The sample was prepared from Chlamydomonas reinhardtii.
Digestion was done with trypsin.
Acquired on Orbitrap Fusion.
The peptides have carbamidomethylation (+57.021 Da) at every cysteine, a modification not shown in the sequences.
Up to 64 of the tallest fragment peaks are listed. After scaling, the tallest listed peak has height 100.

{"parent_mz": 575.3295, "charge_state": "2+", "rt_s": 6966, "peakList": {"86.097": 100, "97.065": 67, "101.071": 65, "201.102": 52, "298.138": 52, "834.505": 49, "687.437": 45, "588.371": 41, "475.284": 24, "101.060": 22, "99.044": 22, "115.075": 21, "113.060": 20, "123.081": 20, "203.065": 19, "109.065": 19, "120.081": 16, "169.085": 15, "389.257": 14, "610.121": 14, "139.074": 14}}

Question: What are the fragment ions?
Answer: immonium L/I at 86.097; b3-H2O at 298.138; y8 at 834.505; y7 at 687.437; y6 at 588.371; y5 at 475.284; b2 at 203.065; immonium F at 120.081

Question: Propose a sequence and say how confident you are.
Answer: DSLFVISLAGK [very high, 99%]

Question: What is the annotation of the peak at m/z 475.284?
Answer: m/z 475.284 is assigned as y5, that is, the last 5 residues (SLAGK), charge 1+.

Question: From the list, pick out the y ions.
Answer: y5, y6, y7 and y8.

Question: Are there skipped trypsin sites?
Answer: There are none.